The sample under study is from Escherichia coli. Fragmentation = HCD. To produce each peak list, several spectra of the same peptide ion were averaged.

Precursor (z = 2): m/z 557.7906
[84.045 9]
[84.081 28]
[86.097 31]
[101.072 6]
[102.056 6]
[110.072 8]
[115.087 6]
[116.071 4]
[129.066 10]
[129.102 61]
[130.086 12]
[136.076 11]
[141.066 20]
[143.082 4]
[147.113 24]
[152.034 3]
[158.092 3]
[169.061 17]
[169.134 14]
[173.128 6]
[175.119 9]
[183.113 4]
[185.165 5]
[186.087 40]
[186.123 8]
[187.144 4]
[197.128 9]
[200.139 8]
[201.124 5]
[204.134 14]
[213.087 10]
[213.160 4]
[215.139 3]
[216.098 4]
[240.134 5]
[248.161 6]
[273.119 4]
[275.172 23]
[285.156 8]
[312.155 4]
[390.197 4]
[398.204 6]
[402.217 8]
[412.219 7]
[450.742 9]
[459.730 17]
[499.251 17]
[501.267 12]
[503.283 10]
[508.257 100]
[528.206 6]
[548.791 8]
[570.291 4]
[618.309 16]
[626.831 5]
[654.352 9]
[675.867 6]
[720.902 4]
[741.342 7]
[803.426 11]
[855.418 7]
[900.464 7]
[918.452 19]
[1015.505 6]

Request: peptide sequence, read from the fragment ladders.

The 2+ precursor at m/z 557.7906 corresponds to a neutral mass of 1113.567 Da.

y series (read from the C-terminus; start 19.018, water plus a proton):
y1 147.113: +128.095 = K
y2 204.134: +57.021 = G
y3 275.172: +71.038 = A
y4 390.197: +115.025 = D
y5 503.283: +113.086 = L/I
y6 618.309: +115.026 = a mass that would fit D
y8 803.426: +185.117 = a gap consistent with G + K
y9 918.452: +115.026 = a mass that would fit D
y10 1015.505: +97.053 = P
Beyond the last y ion, up to the whole peptide (MH+): 99.07 = V

b ladder as read from the N-terminus, with a proton (1.007) as the base:
b2 197.128: +196.121 = a gap consistent with P + V
b3 312.155: +115.027 = a mass that would fit D

Reading, N- to C-terminus: VP<115.027><185.117><115.026>LDAGK (unresolved stretches are given as masses). I and L are not distinguished.

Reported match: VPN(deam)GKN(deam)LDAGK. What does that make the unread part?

Gap 115.027 -> N(deam) (115.027)
Gap 185.117 -> GK (185.116)
Gap 115.026 -> N(deam) (115.027)
Total: 1113.567 Da calculated, 1113.567 Da from the precursor.

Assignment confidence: confident, 99%
Annotated peaks: [(508.26, "y(10)++"), (129.10, "y(1)-H2O"), (86.10, "imm L/I"), (84.08, "imm K-NH3"), (147.11, "y(1)"), (275.17, "y(3)"), (918.45, "y(9)"), (499.25, "y(10)-H2O++"), (459.73, "y(9)++"), (618.31, "y(6)"), (169.13, "a(2)"), (204.13, "y(2)"), (130.09, "y(1)-NH3"), (803.43, "y(8)"), (503.28, "y(5)"), (129.07, "int. AG"), (213.09, "int. PN(deam)"), (197.13, "b(2)"), (548.79, "parent-H2O++"), (186.12, "y(2)-H2O"), (402.22, "y(8)++"), (1015.51, "y(10)"), (398.20, "int. PN(deam)GK"), (101.07, "int. AG-CO"), (240.13, "b(5)-H2O++"), (312.16, "b(3)"), (390.20, "y(4)")]